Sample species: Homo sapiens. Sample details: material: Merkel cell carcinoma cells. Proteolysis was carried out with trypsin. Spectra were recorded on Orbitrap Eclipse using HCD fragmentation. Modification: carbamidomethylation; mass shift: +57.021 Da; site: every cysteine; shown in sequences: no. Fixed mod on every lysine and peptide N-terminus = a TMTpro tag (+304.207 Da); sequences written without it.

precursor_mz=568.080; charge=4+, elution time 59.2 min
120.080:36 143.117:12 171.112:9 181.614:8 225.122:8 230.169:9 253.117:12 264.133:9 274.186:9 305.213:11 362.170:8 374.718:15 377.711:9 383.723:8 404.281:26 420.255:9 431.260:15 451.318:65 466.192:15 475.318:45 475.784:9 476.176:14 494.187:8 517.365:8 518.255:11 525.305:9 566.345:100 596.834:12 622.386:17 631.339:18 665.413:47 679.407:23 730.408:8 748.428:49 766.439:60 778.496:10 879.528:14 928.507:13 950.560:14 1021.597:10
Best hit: VAFGSLAANGPTTLVDK
Assignment confidence: 0.99
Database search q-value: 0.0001
Residues whose order the peaks leave open: N9-T13
What each peak is: 120.080 is Imm-F, 305.213 is cleaved tag, 404.281 is b1, 451.318 is y1, 475.318 is b2, 566.345 is y2, 622.386 is b3, 665.413 is y3, 679.407 is b4, 748.428 is b5-H2O, 766.439 is b5, 778.496 is y4, 879.528 is b6, 950.560 is b7, 1021.597 is b8